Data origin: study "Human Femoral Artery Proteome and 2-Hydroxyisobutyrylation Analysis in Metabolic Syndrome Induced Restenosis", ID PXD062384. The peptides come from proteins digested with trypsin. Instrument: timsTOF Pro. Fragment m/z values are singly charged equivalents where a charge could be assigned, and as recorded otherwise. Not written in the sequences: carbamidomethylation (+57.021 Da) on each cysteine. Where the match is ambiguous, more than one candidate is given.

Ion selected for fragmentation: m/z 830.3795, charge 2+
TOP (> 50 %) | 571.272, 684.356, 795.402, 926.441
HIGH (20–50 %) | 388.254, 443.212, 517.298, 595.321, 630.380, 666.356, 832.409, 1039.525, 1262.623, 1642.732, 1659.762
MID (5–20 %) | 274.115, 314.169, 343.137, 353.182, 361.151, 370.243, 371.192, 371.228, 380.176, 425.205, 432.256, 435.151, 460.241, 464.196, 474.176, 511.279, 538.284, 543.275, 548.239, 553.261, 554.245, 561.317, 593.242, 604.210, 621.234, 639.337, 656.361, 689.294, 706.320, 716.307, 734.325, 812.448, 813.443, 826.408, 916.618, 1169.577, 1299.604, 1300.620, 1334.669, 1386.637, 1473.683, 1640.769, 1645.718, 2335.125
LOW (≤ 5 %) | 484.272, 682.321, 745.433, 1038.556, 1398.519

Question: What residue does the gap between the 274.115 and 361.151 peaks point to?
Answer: Observed 87.036, residue mass 87.032, matched to serine (S).

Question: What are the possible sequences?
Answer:
1. WSSMEIMEAYSVAR - almost certain

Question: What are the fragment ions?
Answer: b2 (274.115), b3-H2O (343.137), b3 (361.151), y4 (432.256), internal SSME (435.151), b4-H2O (474.176), a5 (593.242), y5 (595.321), b5 (621.234), y6 (666.356), a6 (706.320), b6-H2O (716.307), b6 (734.325), y7 (795.402), y8 (926.441), y9 (1039.525), y11 (1299.604), y12 (1386.637), y13 (1473.683)

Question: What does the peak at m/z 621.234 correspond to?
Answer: The peak at m/z 621.234 comes from b5, that is, the first 5 residues (WSSME), charge 1+.

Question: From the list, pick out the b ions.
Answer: b2, b3, b5 and b6.

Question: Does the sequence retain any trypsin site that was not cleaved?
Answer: None were missed.